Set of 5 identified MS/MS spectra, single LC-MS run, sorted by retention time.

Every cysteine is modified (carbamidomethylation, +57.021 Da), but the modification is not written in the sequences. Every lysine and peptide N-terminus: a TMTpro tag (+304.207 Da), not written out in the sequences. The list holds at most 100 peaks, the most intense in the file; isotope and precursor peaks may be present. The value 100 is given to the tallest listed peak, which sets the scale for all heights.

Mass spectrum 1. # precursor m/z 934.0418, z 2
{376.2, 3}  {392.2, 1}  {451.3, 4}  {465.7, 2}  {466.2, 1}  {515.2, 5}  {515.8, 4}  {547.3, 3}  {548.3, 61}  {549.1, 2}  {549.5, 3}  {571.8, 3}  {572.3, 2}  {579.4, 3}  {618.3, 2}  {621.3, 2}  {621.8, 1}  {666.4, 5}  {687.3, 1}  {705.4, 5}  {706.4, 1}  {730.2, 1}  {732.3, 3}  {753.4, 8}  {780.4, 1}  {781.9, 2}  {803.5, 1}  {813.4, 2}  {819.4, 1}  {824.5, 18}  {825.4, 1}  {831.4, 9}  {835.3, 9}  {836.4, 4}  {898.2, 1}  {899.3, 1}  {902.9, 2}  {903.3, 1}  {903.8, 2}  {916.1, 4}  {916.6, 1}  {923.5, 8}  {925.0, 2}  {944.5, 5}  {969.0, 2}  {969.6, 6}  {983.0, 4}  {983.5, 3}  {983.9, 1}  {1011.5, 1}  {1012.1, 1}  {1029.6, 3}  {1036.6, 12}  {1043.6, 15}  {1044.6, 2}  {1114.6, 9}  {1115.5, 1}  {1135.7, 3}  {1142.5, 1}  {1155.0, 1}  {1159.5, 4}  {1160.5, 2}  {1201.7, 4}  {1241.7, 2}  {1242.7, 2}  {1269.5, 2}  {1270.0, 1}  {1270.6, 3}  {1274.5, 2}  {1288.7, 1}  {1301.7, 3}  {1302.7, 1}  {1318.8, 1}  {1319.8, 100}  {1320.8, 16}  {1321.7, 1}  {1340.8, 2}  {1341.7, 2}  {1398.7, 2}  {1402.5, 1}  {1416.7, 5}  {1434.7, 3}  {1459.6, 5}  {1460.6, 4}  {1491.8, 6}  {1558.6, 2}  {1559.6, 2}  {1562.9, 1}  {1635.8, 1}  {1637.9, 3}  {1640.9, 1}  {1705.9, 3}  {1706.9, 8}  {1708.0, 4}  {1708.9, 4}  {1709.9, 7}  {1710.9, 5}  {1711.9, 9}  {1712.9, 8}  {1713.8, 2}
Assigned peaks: y1 +K 451.3 | y2 +Q 579.4 | y3 +S 666.4 | y4 +S 753.4 | y5 +A 824.5 | y6 +V 923.5 | y7 +L 1036.6 | y8 +V 1135.7 | y10 +PS 1319.8 | y11 +D 1434.7 | y12 +G 1491.8 | b1 +A 376.2 | b3 +GD 548.3 | b5 +PS 732.3 | b6 +V 831.4 | b7 +L 944.5 | b8 +V 1043.6 | b9 +A 1114.6 | b10 +S 1201.7 | b12 +SQ 1416.7 | y10-H2O 1301.7 | b12-H2O 1398.7 | y5 M+1 825.4 | b8 M+1 1044.6 | b9 M+1 1115.5 | y10 M+1 1320.8
Candidate: AGDPSVLVASSQK - 99%

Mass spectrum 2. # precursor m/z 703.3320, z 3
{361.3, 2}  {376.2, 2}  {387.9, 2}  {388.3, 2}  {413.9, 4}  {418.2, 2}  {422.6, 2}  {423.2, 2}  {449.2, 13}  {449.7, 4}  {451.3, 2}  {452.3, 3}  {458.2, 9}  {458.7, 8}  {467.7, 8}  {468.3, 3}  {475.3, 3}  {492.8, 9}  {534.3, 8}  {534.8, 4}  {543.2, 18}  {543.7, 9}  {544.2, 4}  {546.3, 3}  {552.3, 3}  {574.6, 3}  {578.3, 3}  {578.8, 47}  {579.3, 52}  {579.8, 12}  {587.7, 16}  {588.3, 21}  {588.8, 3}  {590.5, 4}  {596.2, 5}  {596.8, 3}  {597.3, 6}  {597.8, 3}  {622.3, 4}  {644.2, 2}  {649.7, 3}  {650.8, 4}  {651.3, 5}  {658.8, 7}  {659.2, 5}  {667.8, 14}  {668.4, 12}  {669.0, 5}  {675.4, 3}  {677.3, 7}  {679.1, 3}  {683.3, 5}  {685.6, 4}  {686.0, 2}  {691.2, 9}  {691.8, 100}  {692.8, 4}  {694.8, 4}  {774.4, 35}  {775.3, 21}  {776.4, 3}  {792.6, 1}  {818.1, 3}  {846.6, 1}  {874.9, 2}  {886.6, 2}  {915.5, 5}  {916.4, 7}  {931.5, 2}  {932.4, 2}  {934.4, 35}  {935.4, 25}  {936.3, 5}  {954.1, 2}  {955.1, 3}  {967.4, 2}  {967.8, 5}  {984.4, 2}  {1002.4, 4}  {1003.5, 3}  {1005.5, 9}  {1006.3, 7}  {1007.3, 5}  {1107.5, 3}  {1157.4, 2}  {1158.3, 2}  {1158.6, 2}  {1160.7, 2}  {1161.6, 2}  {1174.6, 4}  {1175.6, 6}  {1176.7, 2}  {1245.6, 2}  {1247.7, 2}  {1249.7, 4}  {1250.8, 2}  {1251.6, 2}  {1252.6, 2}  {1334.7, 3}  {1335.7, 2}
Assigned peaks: y3 +GWR 418.2 | y4 +G 475.3 | y6 +DS 677.3 | y7 +P 774.4 | y8 +C 934.4 | y8++ 467.7 | y9 +A 1005.5 | y11++ +ST 597.3 | y13++ +TA 683.3 | b1 +F 452.3 | b6 915.5 | b7 +S 1002.4 | b9 +TA 1174.6 | b9++ 587.7 | b10 +C 1334.7 | b10++ 667.8 | b8-H2O++ 543.2 | b9-H2O++ 579.3 | y4-NH3 or b6++ 458.2 | y7 M+1 775.3 | y8 M+1 935.4 | b7 M+1 1003.5 | y9 M+1 1006.3 | b10 M+1 1335.7
Candidate: FAYGTASTACPDSGGWR - 99%

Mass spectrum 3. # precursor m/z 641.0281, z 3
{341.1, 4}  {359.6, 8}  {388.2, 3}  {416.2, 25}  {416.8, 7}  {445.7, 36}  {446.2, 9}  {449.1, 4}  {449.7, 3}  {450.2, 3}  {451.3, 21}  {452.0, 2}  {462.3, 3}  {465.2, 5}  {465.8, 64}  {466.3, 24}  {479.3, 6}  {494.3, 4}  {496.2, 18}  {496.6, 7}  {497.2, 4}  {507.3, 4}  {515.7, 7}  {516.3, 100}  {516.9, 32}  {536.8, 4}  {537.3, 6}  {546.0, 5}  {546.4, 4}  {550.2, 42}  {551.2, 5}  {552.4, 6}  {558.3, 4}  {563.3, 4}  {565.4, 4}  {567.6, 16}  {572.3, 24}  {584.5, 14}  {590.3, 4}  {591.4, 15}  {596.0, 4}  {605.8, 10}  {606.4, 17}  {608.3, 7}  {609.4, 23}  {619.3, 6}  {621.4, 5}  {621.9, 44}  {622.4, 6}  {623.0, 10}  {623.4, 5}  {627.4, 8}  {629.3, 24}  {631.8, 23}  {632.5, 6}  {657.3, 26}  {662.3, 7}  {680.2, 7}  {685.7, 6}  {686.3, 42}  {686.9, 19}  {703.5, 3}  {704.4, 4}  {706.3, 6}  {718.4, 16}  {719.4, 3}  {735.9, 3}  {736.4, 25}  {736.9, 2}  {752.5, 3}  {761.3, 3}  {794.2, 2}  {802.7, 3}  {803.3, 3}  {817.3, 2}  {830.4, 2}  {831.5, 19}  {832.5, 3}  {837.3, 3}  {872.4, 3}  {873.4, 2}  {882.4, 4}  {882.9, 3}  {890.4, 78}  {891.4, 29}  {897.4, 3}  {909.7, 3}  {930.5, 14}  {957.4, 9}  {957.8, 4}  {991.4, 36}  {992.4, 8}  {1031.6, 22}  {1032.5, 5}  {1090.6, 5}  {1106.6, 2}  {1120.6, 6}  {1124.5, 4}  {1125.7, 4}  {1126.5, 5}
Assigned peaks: y4 550.2 | y6 +GV 706.3 | y8 +PS 890.4 | y8++ 445.7 | y9 +T 991.4 | y9++ 496.2 | y10 +V 1090.6 | b4 619.3 | b5 +V 718.4 | b6 +L 831.5 | b7 +V 930.5 | b7++ 465.8 | b8 +T 1031.6 | b8++ 516.3 | b12++ 686.3 | a4 591.4 | y4 M+1 551.2 | b5 M+1 719.4 | b6 M+1 832.5 | y8 M+1 891.4 | y9 M+1 992.4 | b8 M+1 1032.5
Candidate: VGGTVLVTPSGVPYDR - 90%

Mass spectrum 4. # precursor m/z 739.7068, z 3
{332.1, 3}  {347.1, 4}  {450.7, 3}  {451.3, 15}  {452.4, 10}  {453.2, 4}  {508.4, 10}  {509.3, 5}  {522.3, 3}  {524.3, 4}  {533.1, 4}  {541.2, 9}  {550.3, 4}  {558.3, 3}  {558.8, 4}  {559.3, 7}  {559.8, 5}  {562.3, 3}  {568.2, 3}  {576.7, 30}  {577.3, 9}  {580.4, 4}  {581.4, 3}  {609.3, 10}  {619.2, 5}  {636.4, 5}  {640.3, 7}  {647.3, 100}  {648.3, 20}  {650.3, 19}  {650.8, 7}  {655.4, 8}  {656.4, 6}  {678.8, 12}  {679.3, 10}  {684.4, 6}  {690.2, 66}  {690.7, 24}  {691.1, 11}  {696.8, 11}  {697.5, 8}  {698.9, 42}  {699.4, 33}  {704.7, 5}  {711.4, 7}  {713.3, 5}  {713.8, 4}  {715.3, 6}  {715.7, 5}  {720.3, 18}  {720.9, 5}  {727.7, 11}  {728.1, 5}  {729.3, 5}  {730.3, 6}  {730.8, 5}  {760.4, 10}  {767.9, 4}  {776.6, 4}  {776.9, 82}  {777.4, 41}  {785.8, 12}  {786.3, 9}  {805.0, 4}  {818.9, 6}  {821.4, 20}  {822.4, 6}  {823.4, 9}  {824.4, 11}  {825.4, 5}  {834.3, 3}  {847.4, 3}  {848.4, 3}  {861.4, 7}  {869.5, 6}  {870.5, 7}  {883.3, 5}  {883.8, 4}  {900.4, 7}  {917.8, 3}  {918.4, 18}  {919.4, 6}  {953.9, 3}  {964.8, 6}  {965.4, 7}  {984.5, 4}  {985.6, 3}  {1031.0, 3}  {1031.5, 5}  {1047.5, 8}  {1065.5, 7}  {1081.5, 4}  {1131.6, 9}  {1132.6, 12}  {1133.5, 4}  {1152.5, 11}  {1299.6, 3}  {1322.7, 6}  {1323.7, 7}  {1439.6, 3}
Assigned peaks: y5 550.3 | y6 +P 647.3 | y7 +I 760.4 | y8 +T 861.4 | y10 +FG 1065.5 | y13++ +PYA 698.9 | b4 720.3 | b5 +T 821.4 | b7 +PY 1081.5 | b7++ 541.2 | b8 +A 1152.5 | b8++ 576.7 | b10++ +FG 678.8 | b11++ +T 729.3 | b12++ +I 785.8 | y10-H2O 1047.5 | b11-H2O 1439.6 | b12-H2O++ 776.9 | y12++ or b9++ 650.3 | b6 or y9 918.4 | y6 M+1 648.3 | b5 M+1 822.4
Candidate: DWGGTPYAFGTIPNFGGR - 99%

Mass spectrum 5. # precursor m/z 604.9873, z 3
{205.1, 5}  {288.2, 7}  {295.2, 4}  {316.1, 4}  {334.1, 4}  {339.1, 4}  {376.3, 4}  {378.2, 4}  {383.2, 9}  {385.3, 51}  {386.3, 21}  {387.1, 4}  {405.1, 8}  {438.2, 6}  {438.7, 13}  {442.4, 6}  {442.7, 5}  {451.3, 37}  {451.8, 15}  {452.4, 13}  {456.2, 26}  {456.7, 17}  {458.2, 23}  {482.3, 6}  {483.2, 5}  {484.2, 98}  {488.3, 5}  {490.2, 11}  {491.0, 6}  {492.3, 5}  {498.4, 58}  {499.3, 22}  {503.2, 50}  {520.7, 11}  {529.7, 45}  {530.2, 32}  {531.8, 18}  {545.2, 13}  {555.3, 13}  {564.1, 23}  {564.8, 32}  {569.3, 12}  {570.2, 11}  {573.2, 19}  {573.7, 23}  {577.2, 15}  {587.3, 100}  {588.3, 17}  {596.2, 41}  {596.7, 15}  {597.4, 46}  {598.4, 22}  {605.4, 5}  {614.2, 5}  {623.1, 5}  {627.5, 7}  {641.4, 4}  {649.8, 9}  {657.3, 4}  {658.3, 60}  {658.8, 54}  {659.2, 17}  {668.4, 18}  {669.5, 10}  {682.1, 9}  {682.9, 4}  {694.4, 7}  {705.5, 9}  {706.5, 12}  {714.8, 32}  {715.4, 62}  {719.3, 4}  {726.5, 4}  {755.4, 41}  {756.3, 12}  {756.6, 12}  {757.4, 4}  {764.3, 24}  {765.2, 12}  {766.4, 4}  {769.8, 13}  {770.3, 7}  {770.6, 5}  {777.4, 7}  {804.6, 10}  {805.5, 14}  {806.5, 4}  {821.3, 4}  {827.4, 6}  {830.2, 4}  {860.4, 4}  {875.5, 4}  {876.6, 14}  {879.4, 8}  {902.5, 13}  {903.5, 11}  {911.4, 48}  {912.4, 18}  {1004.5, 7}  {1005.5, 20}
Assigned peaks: y2 +LR 288.2 | y3 +P 385.3 | y4 +L 498.4 | y5 +V 597.4 | y6 +A 668.4 | y7 +S 755.4 | y7++ 378.2 | y8 +F 902.5 | y8++ 451.8 | b5 764.3 | b6 +F 911.4 | b7++ +F 529.7 | b8++ +S 573.7 | b10++ +AV 658.3 | b11++ +L 714.8 | y4 M+1 499.3 | y5 M+1 598.4 | y6 M+1 669.5 | y7 M+1 756.3 | b5 M+1 765.2 | b6 M+1 912.4
Candidate: DDGDGFFSAVLPLR - 99%

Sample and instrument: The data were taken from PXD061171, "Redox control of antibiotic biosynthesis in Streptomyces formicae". This sample is of Streptomyces formicae origin. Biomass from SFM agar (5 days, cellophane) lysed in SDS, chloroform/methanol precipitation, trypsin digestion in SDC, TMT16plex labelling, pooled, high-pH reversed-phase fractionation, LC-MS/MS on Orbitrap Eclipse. Experimental condition: material: whole-cell biomass; medium: SFM agar; time: 5 days growth. The proteins were cleaved with trypsin. Fragmentation by CID; spectra measured on Orbitrap Eclipse. Fragment tolerance: 0.5 m/z.